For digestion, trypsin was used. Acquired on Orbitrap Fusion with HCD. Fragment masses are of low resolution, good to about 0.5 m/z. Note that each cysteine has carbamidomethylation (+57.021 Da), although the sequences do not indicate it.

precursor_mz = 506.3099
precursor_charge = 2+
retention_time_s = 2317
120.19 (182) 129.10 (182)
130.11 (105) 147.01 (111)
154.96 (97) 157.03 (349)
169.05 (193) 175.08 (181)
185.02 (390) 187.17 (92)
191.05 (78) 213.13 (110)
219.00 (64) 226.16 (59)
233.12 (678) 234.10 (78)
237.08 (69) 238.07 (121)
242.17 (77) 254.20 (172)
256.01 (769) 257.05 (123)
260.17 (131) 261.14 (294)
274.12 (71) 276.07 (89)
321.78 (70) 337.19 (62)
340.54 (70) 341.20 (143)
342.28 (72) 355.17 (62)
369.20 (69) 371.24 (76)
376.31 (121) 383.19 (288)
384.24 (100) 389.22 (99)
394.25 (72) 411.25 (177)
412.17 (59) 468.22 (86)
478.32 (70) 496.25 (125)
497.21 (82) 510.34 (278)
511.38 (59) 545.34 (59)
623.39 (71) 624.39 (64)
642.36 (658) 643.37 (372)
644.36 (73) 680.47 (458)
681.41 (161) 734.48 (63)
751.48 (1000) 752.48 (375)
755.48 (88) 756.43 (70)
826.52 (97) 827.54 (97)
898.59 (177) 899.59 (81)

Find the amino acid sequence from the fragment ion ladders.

Precursor at m/z 506.3099 and 2+, hence neutral mass 1010.605 Da.

The y series goes from the C-terminus, and its starting value is water plus a proton (19.018):
y1 175.08: +156.06 = R
y2 274.12: +99.04 = V
y3 411.25: +137.13 = H
y4 510.34: +99.09 = V
y5 623.39: +113.05 = L/I
y6 680.47: +57.08 = G
y7 751.48: +71.01 = A
y8 898.59: +147.11 = F
Step from the last y ion to MH+: 113.02 = L/I

b series, read from the N-terminus, starting from a proton (1.007):
b2 261.14: +260.13 = a gap (could be E + M, or F + L/I, or L/I + M(+15.99), or P + Y, in either order)
b(n) 389.22: +128.08 = a gap (could be K/Q, or A + G, in either order)

Result: LFAGLVHVR, 1010.603 Da (calculated). The masses do not tell L from I, so that choice is not read from the ladders.

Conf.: almost certain
Annotated peaks: 120.19 immonium F | 157.03 y1-H2O | 175.08 y1 | 233.12 a2 | 256.01 y4++ | 261.14 b2 | 274.12 y2 | 371.24 b4-H2O | 376.31 y7++ | 389.22 b4 | 394.25 y3-NH3 | 411.25 y3 | 412.17 y3 M+1 | 510.34 y4 | 511.38 y4 M+1 | 623.39 y5 | 680.47 y6 | 681.41 y6 M+1 | 734.48 y7-NH3 | 751.48 y7 | 752.48 y7 M+1 | 898.59 y8 | 899.59 y8 M+1